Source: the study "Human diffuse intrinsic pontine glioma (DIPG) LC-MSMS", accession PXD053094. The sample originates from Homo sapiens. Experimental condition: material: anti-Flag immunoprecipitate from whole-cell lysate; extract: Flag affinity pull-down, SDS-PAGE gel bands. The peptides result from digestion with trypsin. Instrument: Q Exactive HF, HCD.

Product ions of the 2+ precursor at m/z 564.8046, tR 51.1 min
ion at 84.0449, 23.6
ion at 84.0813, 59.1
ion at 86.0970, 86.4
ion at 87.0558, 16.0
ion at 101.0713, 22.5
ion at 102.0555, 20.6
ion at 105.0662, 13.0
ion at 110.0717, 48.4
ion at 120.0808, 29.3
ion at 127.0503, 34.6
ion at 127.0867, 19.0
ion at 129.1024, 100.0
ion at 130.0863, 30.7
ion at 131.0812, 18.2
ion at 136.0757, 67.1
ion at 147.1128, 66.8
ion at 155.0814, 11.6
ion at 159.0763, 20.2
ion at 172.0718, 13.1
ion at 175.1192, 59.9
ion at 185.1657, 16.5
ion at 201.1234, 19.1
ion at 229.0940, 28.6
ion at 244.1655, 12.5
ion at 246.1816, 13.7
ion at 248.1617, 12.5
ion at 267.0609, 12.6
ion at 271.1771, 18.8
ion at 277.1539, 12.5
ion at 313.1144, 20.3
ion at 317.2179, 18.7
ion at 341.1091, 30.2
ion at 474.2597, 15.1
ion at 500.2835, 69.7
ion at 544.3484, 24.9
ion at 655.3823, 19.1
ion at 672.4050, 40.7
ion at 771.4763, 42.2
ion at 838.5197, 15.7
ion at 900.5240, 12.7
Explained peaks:
147.11  y1 +K
246.18  y2 +V
317.22  y3 +A
544.35  y5 +NL
672.41  y6 +Q
771.48  y7 +V
900.52  y8 +E
172.07  b1 +[Carbamidomethyl]-N
229.09  b2 +G
129.10  y1-H2O
130.09  y1-NH3
655.38  y6-NH3
341.11  b3-NH3
84.04  immonium E-H2O
84.08  immonium K-NH3
86.10  immonium L/I
87.06  immonium N
101.07  immonium Q
102.06  immonium E
Putative IDs:
1. [Carbamidomethyl]-NGEVQNLAVK 0.75
2. NGE[Carbamidomethyl]VQNLAVK 0.05
The doubt is over which residue is modified.
Observed mass: 1127.595 Da